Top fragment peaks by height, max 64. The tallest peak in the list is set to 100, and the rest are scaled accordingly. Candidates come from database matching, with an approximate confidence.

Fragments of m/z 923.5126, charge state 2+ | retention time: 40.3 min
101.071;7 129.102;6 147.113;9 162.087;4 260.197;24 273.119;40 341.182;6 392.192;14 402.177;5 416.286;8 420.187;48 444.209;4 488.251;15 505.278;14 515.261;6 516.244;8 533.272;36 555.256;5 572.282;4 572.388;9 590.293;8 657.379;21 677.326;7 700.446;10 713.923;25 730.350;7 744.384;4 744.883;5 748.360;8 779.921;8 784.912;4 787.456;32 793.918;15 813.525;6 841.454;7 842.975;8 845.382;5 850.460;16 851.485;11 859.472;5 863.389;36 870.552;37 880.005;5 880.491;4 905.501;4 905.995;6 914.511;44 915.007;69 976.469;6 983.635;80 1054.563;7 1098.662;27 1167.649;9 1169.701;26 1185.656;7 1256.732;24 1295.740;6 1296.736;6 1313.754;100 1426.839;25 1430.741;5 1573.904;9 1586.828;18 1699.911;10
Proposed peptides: {"SGQFLGSADLGLQRGVLK": 0.99}
Elemental formula: C81H136N24O25 | Theoretical neutral mass: 1845.0108 Da | Mass error: -0.1 ppm | Explained intensity: 92% | Backbone bonds with an ion: 16 of 17 | Measured neutral mass: 1845.011 Da | Order taken from the database: S1-G2
What each peak is:
* 147.113 = y1
* 260.197 = y2
* 416.286 = y4
* 572.388 = y5
* 700.446 = y6
* 813.525 = y7
* 870.552 = y8
* 983.635 = y9
* 1098.662 = y10
* 1169.701 = y11
* 1256.732 = y12
* 1313.754 = y13
* 657.379 = y13²⁺
* 1426.839 = y14
* 713.923 = y14²⁺
* 1573.904 = y15
* 787.456 = y15²⁺
* 851.485 = y16²⁺
* 273.119 = b3
* 420.187 = b4
* 533.272 = b5
* 590.293 = b6
* 677.326 = b7
* 748.360 = b8
* 863.389 = b9
* 976.469 = b10
* 1430.741 = b14
* 744.384 = b15²⁺
* 1586.828 = b16
* 793.918 = b16²⁺
* 1699.911 = b17
* 850.460 = b17²⁺
* 129.102 = y1-H2O
* 1295.740 = y13-H2O
* 1296.736 = y13-NH3
* 842.975 = y16-NH3²⁺
* 402.177 = b4-H2O
* 515.261 = b5-H2O
* 516.244 = b5-NH3
* 572.282 = b6-H2O
* 730.350 = b8-H2O
* 845.382 = b9-H2O
* 784.912 = b16-H2O²⁺
* 841.454 = b17-H2O²⁺
* 392.192 = a4
* 505.278 = a5
* 914.511 = precursor-H2O²⁺
* 915.007 = precursor-NH3²⁺
* 101.071 = imm. Q
* 744.883 = b15²⁺+i

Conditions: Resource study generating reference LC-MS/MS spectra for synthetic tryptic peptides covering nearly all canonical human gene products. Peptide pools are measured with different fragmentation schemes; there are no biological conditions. Conditions of this sample: run type: standard. Fragmented by HCD. Material: synthetic peptides.